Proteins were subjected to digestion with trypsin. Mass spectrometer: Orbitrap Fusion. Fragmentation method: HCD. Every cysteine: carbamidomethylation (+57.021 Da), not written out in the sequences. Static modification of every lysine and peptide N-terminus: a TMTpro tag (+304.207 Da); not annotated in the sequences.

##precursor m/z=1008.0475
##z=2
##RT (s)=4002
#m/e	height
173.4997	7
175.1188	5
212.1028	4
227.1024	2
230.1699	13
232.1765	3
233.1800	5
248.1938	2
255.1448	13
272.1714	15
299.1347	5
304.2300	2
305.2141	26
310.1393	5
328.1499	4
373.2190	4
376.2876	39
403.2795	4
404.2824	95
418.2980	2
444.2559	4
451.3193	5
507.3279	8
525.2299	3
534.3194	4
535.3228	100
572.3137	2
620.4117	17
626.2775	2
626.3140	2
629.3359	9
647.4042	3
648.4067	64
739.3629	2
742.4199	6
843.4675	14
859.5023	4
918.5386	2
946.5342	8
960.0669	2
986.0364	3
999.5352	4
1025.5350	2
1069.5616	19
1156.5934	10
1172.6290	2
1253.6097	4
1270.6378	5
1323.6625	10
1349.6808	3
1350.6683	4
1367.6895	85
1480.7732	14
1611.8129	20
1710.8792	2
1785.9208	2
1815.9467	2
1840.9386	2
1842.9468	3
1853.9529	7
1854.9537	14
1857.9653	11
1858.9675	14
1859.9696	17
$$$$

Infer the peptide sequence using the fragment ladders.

Precursor neutral mass is 2014.080 Da (m/z 1008.0475, charge state 2+).

y ladder (C-terminus first), start = water + proton (19.018):
y1 175.1188: +156.1010 = R
y2 272.1714: +97.0526 = P
y3 373.2190: +101.0476 = T
y4 444.2559: +71.0369 = A
y5 572.3137: +128.0578 = Q
y6 629.3359: +57.0222 = G
y7 742.4199: +113.0840 = L/I
y8 843.4675: +101.0476 = T
y10 1069.5616: +226.0941 = maybe E + P; order not shown
y11 1156.5934: +87.0318 = S
y12 1270.6378: +114.0444 = N
y13 1367.6895: +97.0517 = P
y14 1480.7732: +113.0837 = L/I
y15 1611.8129: +131.0397 = M
Going from the last y ion to the whole peptide (MH+): 403.27 = V with the terminal +304.21

b ladder, starting at 1.007 for a proton, read from the N-terminus:
b1 404.2824: +403.2751 = V with the terminal +304.21
b2 535.3228: +131.0404 = M
b3 648.4067: +113.0839 = L/I
b5 859.5023: +211.0956 = maybe N + P; order not shown
b6 946.5342: +87.0319 = S
b8 1172.6290: +226.0948 = maybe E + P; order not shown

Reading, N- to C-terminus: VMLPNS[gap 226.0948]TLGQATPR (unresolved stretches are given as masses). Leu and Ile weigh the same, so both are written L.

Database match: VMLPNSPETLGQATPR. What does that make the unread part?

PE accounts for the 226.0948 gap (calc. 226.095).
The whole peptide comes to 2014.084 Da, against 2014.080 measured.

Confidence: firm, 99%
What each peak is: 175.1188 -> y1, 212.1028 -> int PN, 227.1024 -> int PE, 255.1448 -> y2-NH3, 272.1714 -> y2, 299.1347 -> int PNS, 305.2141 -> cleaved tag, 310.1393 -> int PET-H2O, 328.1499 -> int PET, 373.2190 -> y3, 376.2876 -> a1, 404.2824 -> b1, 444.2559 -> y4, 507.3279 -> a2, 525.2299 -> int PNSPE, 535.3228 -> b2, 572.3137 -> y5, 620.4117 -> a3, 626.2775 -> int PNSPET, 626.3140 -> int PETLGQ, 629.3359 -> y6, 648.4067 -> b3, 742.4199 -> y7, 843.4675 -> y8, 859.5023 -> b5, 918.5386 -> a6, 946.5342 -> b6, 999.5352 -> prec-NH3++, 1069.5616 -> y10, 1156.5934 -> y11, 1172.6290 -> b8, 1253.6097 -> y12-NH3, 1270.6378 -> y12, 1349.6808 -> y13-H2O, 1350.6683 -> y13-NH3, 1367.6895 -> y13, 1480.7732 -> y14, 1611.8129 -> y15